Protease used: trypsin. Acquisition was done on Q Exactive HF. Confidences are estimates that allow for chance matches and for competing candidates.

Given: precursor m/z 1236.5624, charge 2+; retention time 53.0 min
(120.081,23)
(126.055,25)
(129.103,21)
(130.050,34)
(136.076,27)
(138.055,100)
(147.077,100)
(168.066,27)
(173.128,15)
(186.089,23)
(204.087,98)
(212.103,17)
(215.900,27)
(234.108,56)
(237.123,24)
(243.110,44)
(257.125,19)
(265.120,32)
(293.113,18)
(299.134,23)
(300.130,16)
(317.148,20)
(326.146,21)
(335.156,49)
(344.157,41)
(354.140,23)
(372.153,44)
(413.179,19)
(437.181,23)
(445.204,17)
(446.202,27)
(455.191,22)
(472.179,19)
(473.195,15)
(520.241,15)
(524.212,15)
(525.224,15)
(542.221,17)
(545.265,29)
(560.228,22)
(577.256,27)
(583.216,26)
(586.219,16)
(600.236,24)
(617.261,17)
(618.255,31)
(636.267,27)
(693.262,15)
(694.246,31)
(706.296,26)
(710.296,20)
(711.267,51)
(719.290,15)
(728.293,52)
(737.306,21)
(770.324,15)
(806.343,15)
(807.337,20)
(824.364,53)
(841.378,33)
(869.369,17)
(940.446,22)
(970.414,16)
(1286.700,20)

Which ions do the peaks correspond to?
y1 +Q 147.077 | y2 +S 234.108 | y3 +T 335.156 | y5 +GQ 520.241 | y6 +G 577.256 | y7 +E 706.296 | y8 +Y 869.369 | y9 +T 970.414 | b3 +AAN 257.125 | b4 +D 372.153 | b7 +GGN 600.236 | b8 +Q 728.293 | b9 +I 841.378 | b10 +V 940.446 | y1-NH3 130.050 | y3-H2O 317.148 | y4-H2O 445.204 | y6-NH3 560.228 | b4-H2O 354.140 | b7-NH3 583.216 | b8-NH3 711.267 | b9-NH3 824.364 | a4 344.157 | internal TY-CO 237.123 | internal NQ 243.110 | internal TY 265.120 | internal YE 293.113 | internal GNQ 300.130 | immonium F 120.081 | immonium Y 136.076

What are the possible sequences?
AANDGGNQIVSGFATVTYEGGQTSQ
Estimated probability: 99%

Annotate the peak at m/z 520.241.
m/z 520.241 is y5: the last 5 residues (GQTSQ), charge 1+.

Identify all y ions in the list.
y1, y2, y3, y5, y6, y7, y8 and y9.